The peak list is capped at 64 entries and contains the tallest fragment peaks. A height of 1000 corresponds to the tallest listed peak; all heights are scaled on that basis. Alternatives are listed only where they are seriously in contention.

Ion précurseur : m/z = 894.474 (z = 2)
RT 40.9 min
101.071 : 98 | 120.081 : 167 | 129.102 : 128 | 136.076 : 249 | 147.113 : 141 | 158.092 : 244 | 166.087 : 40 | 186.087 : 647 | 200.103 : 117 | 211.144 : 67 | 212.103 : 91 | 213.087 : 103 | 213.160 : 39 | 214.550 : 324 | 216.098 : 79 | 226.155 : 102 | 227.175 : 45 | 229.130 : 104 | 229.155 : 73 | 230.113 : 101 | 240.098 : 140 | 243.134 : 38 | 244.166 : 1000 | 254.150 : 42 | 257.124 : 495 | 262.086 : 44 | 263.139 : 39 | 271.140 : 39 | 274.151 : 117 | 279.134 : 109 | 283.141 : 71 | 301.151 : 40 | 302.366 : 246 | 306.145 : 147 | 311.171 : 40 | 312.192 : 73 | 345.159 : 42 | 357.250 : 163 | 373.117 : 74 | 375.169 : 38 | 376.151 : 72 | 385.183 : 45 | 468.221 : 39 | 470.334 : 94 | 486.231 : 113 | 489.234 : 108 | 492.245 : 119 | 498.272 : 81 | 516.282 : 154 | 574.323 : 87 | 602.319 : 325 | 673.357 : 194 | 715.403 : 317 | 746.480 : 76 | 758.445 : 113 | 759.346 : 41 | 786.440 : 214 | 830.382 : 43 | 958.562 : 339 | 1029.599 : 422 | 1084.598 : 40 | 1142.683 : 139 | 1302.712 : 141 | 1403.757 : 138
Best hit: NAAQTC(+57.02)IAPDYLLIPK
Reliability: confident, 99%
PTMs: carbamidomethylation on C6 | Chemical formula: C80H130N20O24S | Intensity explained: 72% | Specificity: one end was not made by the enzyme
Annotated peaks: 244.166 -> y(2), 186.087 -> b(2), 257.124 -> b(3), 1029.599 -> y(9), 958.562 -> y(8), 602.319 -> PDYLL internal, 715.403 -> PDYLLI internal, 136.076 -> imm. Y, 158.092 -> a(2), 357.250 -> y(3), 147.113 -> y(1), 1302.712 -> y(11), 240.098 -> b(3)-NH3, 1142.683 -> y(10), 1403.757 -> y(12), 129.102 -> y(1)-H2O, 200.103 -> AQ internal, 486.231 -> b(5), 489.234 -> PDYL internal, 229.130 -> a(3), 213.087 -> PD internal, 226.155 -> y(2)-H2O, 230.113 -> QT internal, 101.071 -> imm. Q, 470.334 -> y(4), 212.103 -> QT-H2O internal, 746.480 -> y(6), 376.151 -> PDY internal, 283.141 -> AQT-H2O internal, 211.144 -> IP internal, 227.175 -> LL internal, 385.183 -> b(4), 262.086 -> TC(+57.02) internal, 830.382 -> b(8), 345.159 -> C(+57.02)IA internal, 759.346 -> b(7), 301.151 -> AQT internal, 271.140 -> AAQ internal, 468.221 -> b(5)-H2O, 375.169 -> TC(+57.02)I internal

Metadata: The sample originates from Legionella pneumophila. Digestion of the proteins employed trypsin. Recorded with HCD fragmentation (instrument: Q Exactive).